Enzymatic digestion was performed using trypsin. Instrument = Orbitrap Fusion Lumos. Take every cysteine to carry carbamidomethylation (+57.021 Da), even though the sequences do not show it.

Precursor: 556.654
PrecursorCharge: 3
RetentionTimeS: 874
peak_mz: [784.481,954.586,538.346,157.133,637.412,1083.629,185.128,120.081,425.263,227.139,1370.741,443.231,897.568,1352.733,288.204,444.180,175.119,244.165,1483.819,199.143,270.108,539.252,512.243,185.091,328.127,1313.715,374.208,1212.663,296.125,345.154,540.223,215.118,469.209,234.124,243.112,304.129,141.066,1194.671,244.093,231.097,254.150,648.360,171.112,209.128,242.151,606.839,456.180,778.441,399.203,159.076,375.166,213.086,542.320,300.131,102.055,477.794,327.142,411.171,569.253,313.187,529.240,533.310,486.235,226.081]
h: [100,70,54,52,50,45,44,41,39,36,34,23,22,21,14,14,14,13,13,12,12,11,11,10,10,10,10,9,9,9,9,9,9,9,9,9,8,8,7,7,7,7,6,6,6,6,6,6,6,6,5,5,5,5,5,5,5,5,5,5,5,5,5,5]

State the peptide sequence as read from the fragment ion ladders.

The precursor appears at m/z 556.654 with charge 3+; its neutral mass is 1666.940 Da.

y-ion series, C-terminus onward, starting at 19.018 (water plus a proton):
y1 175.119: +156.101 = R
y2 288.204: +113.085 = L/I
y3 425.263: +137.059 = H
y4 538.346: +113.083 = L/I
y5 637.412: +99.066 = V
y6 784.481: +147.069 = F
y7 897.568: +113.087 = L/I
y8 954.586: +57.018 = G
y9 1083.629: +129.043 = E
y10 1212.663: +129.034 = E
y11 1313.715: +101.052 = T
y12 1370.741: +57.026 = G
y13 1483.819: +113.078 = L/I
Last y -> MH+ (whole peptide): 184.13 = a gap that fits A + L/I (order open)

So far the sequence reads [184.13]LGTEEGLFVLHLR, with masses in place of the unread parts. L is written for L/I.

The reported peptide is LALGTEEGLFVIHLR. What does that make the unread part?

Gap 184.13 -> LA (184.121)
Total: 1666.941 Da calculated, 1666.940 Da from the precursor.

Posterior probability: 0.99
Identified fragments: 175.119 y1 | 288.204 y2 | 425.263 y3 | 538.346 y4 | 637.412 y5 | 784.481 y6 | 897.568 y7 | 954.586 y8 | 477.794 y8^2 | 1083.629 y9 | 542.320 y9^2 | 1212.663 y10 | 606.839 y10^2 | 1313.715 y11 | 1370.741 y12 | 1483.819 y13 | 185.128 b2 | 533.310 y9-H2O^2 | 1194.671 y10-H2O | 648.360 y11-H2O^2 | 1352.733 y12-H2O | 157.133 a2 | 141.066 internal-GT-H2O | 159.076 internal-GT | 171.112 internal-LG | 213.086 internal-TE-H2O | 231.097 internal-TE | 242.151 internal-ALG | 102.055 imm E | 120.081 imm F